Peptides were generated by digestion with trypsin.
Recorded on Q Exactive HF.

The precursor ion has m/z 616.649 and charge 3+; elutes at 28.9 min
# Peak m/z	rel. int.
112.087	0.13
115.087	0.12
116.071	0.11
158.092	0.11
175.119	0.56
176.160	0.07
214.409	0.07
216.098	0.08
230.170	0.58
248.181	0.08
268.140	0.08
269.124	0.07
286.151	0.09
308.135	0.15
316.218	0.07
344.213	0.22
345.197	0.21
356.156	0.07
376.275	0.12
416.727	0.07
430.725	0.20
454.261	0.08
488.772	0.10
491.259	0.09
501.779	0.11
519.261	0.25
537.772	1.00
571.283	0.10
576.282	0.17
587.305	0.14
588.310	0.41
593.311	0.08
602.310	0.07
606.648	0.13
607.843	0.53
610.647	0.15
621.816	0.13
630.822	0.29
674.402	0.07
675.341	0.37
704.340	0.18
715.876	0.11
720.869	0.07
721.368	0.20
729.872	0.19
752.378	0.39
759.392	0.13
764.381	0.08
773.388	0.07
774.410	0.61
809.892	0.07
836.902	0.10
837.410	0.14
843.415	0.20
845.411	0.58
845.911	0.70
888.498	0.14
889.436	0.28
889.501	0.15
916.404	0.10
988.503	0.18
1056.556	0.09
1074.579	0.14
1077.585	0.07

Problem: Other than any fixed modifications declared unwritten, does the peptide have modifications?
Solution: Affirmative: a TMT 6/10/11-plex tag on the N-terminus.

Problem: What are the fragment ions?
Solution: y1 +R at 175.119, y4 +TSQ at 491.259, y5 +P at 588.310, y6 +S at 675.341, y7 +V at 774.410, y8 +D at 889.436, y9 +V at 988.503, y14 2+ at 752.378, b1 +[+229.1629]-D at 345.197, b3 +SS at 519.261, b4 +G at 576.282, b5 +Q at 704.340, b6 2+ +R at 430.725, b8 2+ +VD at 537.772, b9 2+ +V at 587.305, b10 2+ +S at 630.822, b12 2+ +PT at 729.872, b13 2+ +S at 773.388, b14 2+ +Q at 837.410, y1-NH3 at 158.092, y2-NH3 at 286.151, y5-NH3 at 571.283, b6-NH3 at 843.415, b10-H2O 2+ at 621.816, b12-H2O 2+ at 720.869, b13-H2O 2+ at 764.381, parent-H2O 3+ at 610.647, int(SQ) at 216.098, imm. R-NH3 at 112.087, tag ion at 230.170

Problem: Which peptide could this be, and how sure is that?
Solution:
  [+229.1629]-DSSGQRVDVSPTSQR [0.99]

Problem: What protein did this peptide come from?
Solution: Aconitate hydratase, mitochondrial (ACO2, A0A9L0RDF4), residues 581 to 595.

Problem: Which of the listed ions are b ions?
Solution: b1, b3, b4, b5, b6, b8, b9, b10, b12, b13 and b14.